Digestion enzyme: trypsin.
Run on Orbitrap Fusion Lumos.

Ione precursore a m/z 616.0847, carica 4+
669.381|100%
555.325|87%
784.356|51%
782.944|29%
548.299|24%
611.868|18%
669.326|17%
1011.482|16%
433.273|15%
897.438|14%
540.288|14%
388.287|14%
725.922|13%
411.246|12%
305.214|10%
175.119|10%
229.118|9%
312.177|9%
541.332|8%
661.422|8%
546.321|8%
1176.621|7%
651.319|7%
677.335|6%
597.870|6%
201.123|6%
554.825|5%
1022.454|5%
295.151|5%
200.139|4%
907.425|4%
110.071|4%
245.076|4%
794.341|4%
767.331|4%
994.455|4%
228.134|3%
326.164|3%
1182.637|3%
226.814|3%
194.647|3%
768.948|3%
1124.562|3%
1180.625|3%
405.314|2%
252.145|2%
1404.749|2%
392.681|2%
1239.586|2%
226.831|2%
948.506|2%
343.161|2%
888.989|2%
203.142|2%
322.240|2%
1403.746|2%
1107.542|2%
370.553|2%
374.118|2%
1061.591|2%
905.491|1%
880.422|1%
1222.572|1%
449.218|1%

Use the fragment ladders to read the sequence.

The neutral mass calculated from the precursor m/z 616.0847 and charge 4+ is 2460.310 Da.

Here is the y series, read from the C-terminus and starting from water plus a proton (19.018):
y1 175.119: +156.101 = R
y2 312.177: +137.058 = H
y3 411.246: +99.069 = V
y4 540.288: +129.042 = E
y5 669.326: +129.038 = E
y6 784.356: +115.030 = D
y7 897.438: +113.082 = L/I
y8 1011.482: +114.044 = N
y9 1124.562: +113.080 = L/I
y10 1239.586: +115.024 = D
From the last y ion to the whole peptide (MH+): 1221.73 = a gap (residues unknown)

b ions in order from the N-terminus, measured from a proton (1.007):
b1 433.273: +432.266 = Q with the terminal +304.21
b2 548.299: +115.026 = D
b3 677.335: +129.036 = E

Joining the ladders at b 677.335 and y 1239.586: 545.40 = a gap consistent with K(+304.21) + L/I

Putting the steps together: (tmtpro)-QDE{545.40}DLNLDEEVHR. This is not a full sequence. L stands for leucine or isoleucine, which have the same mass.

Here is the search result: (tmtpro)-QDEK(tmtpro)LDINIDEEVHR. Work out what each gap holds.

545.40 Da is K(tmtpro)L, whose residues add up to 545.386.
Peptide mass: 2460.311 Da (calculated).

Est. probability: 99%
What each peak is: 175.119 (y1), 312.177 (y2), 411.246 (y3), 540.288 (y4), 669.326 (y5), 784.356 (y6), 392.681 (y6++), 897.438 (y7), 449.218 (y7++), 1011.482 (y8), 1124.562 (y9), 1239.586 (y10), 433.273 (b1), 548.299 (b2), 677.335 (b3), 555.325 (b4++), 611.868 (b5++), 669.381 (b6++), 725.922 (b7++), 782.944 (b8++), 295.151 (y2-NH3), 651.319 (y5-H2O), 326.164 (y5-H2O++), 767.331 (y6-NH3), 880.422 (y7-NH3), 994.455 (y8-NH3), 1107.542 (y9-NH3), 1222.572 (y10-NH3), 948.506 (y13-H2O++), 546.321 (b4-H2O++), 200.139 (internal-IN-CO), 201.123 (internal-LD-CO), 228.134 (internal-IN), 229.118 (internal-LD), 245.076 (internal-DE), 343.161 (internal-DIN), 374.118 (internal-DEE), 661.422 (internal-K(tmtpro)LD), 110.071 (imm H), 305.214 (tag ion)